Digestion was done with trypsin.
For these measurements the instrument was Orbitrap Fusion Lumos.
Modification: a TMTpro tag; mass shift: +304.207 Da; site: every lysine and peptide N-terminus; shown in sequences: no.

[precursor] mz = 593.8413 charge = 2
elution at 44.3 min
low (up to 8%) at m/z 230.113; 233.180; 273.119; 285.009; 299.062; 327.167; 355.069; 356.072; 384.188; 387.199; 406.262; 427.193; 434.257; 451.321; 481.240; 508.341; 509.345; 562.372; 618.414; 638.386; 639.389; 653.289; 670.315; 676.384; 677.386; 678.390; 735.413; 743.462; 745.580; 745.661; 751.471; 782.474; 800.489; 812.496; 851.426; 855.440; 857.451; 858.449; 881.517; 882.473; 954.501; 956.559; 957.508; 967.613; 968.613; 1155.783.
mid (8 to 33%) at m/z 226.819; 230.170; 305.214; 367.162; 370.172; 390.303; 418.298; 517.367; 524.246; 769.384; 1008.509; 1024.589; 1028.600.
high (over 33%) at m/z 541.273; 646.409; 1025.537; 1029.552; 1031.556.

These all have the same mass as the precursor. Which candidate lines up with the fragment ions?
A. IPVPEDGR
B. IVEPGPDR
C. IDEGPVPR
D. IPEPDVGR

Option: B; peptide: IVEPGPDR.

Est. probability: 99%
Identified fragments:
387.199: y3
541.273: y5
670.315: y6
769.384: y7
418.298: b1
517.367: b2
646.409: b3
743.462: b4
800.489: b5
273.119: y2-NH3
370.172: y3-NH3
427.193: y4-NH3
524.246: y5-NH3
653.289: y6-NH3
782.474: b5-H2O
390.303: a1
618.414: a3
367.162: internal PGPD
305.214: intact tag